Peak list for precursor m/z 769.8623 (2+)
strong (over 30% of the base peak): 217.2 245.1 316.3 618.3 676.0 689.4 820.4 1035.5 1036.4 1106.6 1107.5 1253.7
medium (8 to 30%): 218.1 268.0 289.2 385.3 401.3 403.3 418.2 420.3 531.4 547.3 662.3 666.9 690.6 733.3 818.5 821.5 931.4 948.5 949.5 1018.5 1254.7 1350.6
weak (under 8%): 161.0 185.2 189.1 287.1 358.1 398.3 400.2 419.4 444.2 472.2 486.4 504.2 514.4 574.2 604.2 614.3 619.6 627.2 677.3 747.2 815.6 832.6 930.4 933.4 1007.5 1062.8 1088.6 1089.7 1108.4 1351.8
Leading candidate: STPFASQMAAEEAAK
Certainty: firm, 99%
Could also be: none
Mods: none
Calculated monoisotopic mass: 1537.7083 Da
Precursor error: +1.2 ppm
Cleavages seen: 11 of 14
Neutral mass: 1537.710 Da
Fragment assignments: a2 (161.0), b2 (189.1), b3-H2O (268.0), y3 (289.2), y4-H2O (400.2), y4-NH3 (401.3), y4 (418.2), b5-H2O (486.4), b5 (504.2), y5 (547.3), b6-NH3 (574.2), y6 (618.3), y13-H2O++ (666.9), y13++ (676.0), y7 (689.4), y7 isotope (690.6), y8 (820.4), y8 isotope (821.5), y9-H2O (930.4), y9-NH3 (931.4), y9 (948.5), y9 isotope (949.5), y10-NH3 (1018.5), y10 (1035.5), y10 isotope (1036.4), y11-H2O (1088.6), y11 (1106.6), y11 isotope (1107.5), y12 (1253.7), y12 isotope (1254.7), y13 (1350.6), y13 isotope (1351.8)

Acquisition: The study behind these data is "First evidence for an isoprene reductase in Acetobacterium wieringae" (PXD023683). Sample conditions: organism: enrichment culture (Acetobacterium wieringae and Comamonas sp.); material: cells; medium: H2/bicarbonate minimal medium; treatment: no isoprene; time: 10 days. The proteins were cleaved with trypsin. Instrument: Orbitrap Fusion Lumos; fragmentation: HCD. Low-resolution MS/MS; allow 0.5 m/z on fragment masses.